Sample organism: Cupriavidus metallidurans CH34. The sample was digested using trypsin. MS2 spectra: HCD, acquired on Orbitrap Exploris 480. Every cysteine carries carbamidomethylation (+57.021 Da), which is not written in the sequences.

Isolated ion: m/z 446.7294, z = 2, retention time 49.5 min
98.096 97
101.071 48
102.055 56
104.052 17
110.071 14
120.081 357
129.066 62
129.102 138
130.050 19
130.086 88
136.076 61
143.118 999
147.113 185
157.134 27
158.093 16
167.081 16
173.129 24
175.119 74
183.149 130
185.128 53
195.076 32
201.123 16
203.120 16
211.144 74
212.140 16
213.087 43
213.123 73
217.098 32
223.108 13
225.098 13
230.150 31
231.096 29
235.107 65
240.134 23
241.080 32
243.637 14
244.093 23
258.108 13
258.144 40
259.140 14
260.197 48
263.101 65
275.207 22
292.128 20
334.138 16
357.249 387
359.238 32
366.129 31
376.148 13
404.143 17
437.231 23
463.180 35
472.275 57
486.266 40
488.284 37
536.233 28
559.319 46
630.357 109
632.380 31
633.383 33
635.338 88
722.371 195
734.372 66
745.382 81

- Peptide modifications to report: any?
  No, there is none to report.

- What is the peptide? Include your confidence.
  FDAAEALR, 0.99

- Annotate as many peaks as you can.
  {"E immonium": 102.055, "F immonium": 120.081, "y1-NH3": 158.093, "y1": 175.119, "a2": 235.107, "b2": 263.101, "b3": 334.138, "y3": 359.238, "y4": 488.284, "y5": 559.319, "y6": 630.357, "y7": 745.382}

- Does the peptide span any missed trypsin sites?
  No missed sites.